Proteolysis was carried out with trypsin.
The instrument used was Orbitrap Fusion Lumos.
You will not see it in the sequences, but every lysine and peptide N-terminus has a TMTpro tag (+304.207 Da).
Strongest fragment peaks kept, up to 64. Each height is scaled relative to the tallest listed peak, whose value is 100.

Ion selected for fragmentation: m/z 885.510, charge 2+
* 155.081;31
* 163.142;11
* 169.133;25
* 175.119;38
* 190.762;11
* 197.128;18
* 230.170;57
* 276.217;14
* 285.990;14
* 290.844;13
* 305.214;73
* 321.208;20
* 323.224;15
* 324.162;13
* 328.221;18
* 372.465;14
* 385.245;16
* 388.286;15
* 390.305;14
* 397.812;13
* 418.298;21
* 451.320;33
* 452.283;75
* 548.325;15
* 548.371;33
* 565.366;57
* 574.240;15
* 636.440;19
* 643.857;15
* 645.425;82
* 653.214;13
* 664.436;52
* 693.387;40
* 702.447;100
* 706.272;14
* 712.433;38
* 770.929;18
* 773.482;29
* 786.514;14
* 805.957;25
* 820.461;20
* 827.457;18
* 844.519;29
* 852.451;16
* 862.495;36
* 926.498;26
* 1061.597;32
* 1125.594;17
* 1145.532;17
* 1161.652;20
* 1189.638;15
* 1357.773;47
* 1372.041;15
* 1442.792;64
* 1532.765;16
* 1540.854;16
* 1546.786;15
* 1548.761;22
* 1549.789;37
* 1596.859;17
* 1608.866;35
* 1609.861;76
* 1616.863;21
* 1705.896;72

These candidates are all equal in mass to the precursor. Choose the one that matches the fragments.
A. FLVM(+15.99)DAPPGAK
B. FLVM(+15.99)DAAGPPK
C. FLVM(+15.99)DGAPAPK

B (FLVM(+15.99)DAAGPPK).

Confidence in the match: confident, 99%
Assignments:
  451.320 y1
  548.371 y2
  645.425 y3
  702.447 y4
  773.482 y5
  844.519 y6
  452.283 b1
  565.366 b2
  664.436 b3
  926.498 b5
  1125.594 b8
  862.495 b5-CH4SO
  1061.597 b8-CH4SO
  636.440 a3
  305.214 whole tag